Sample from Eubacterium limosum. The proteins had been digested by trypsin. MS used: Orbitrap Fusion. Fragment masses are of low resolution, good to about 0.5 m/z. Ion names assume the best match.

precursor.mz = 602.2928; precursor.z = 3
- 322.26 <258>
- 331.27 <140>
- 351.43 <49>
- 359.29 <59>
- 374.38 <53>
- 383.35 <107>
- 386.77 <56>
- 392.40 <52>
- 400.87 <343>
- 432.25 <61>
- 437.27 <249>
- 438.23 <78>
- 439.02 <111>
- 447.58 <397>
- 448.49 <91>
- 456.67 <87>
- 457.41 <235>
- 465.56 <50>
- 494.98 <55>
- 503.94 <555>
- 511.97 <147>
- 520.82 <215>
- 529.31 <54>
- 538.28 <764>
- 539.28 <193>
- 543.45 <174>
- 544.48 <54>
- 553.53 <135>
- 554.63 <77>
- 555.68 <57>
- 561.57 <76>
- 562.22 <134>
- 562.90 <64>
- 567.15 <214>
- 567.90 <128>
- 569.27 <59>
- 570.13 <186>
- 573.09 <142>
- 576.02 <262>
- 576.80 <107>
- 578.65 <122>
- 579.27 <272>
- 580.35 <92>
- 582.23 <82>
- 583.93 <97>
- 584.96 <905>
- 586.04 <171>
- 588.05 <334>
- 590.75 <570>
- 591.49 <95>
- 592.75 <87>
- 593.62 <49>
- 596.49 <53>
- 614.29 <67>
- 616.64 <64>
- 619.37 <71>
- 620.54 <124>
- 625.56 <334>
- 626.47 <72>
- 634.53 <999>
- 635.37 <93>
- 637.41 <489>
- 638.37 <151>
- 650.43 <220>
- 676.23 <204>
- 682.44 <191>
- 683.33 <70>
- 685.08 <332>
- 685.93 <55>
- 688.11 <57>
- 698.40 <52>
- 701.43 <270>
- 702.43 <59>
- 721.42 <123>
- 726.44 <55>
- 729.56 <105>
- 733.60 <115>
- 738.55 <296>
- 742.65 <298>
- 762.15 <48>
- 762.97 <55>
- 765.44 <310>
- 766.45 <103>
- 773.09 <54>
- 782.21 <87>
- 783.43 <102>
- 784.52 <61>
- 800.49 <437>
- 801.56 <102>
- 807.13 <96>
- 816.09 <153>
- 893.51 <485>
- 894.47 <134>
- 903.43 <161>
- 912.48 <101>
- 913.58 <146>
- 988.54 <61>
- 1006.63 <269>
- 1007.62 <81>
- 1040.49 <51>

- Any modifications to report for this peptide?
  Modifications to report: none.

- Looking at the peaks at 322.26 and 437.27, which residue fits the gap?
  Taking the difference yields 115.01, in agreement with aspartate (D), residue mass 115.03.

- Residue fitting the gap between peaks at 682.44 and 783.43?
  The observed gap, 100.99, agrees with the residue mass of threonine (T), 101.05.

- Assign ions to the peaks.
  {"322.26": "y2+", "437.27": "y3+", "538.28": "y4+", "637.41": "y5+", "765.44": "y6+", "893.51": "y7+", "447.58": "y7++", "569.27": "b5+", "682.44": "b6+", "783.43": "b7+", "392.40": "b7++", "912.48": "b8+", "456.67": "b8++", "1040.49": "b9+", "520.82": "b9++", "584.96": "b10++", "634.53": "b11++", "685.08": "b12++", "742.65": "b13++", "816.09": "b14++", "625.56": "b11-H2O++", "511.97": "y8++ or b9-H2O++", "539.28": "y4+ iso1", "638.37": "y5+ iso1", "683.33": "b6+ iso1", "766.45": "y6+ iso1", "784.52": "b7+ iso1"}

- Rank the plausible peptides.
  NHMSVLTEQQVTDFR
Reliability: 99%

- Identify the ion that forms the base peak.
  The ion at m/z 634.53 is b11++, corresponding to the first 11 residues (NHMSVLTEQQV), charge 2+.

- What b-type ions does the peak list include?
  b5, b6, b7, b8, b9, b10, b11, b12, b13 and b14.